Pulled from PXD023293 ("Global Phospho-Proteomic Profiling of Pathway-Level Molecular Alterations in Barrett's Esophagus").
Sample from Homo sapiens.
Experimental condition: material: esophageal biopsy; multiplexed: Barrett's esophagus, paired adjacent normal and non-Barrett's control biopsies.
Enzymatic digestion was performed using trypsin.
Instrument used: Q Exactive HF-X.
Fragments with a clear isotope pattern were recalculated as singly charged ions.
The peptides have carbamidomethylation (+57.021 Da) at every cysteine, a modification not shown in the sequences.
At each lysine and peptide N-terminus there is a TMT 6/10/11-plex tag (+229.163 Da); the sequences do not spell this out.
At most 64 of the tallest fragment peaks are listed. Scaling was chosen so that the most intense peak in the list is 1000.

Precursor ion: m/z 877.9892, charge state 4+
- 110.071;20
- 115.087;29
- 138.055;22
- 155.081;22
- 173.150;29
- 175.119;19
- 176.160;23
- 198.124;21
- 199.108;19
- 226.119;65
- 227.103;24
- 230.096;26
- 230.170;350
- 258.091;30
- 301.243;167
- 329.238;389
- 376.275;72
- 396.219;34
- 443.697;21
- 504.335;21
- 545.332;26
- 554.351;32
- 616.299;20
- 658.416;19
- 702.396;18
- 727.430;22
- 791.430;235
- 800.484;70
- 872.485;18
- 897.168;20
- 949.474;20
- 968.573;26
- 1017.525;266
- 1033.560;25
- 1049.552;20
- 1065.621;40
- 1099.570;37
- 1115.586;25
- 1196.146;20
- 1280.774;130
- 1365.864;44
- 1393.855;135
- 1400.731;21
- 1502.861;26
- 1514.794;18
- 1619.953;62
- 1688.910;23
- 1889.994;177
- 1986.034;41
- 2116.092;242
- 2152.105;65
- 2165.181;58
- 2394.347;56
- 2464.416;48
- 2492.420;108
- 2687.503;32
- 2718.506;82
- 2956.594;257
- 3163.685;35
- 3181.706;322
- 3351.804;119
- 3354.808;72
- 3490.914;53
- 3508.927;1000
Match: unidentified
Observed mass: 3507.928 Da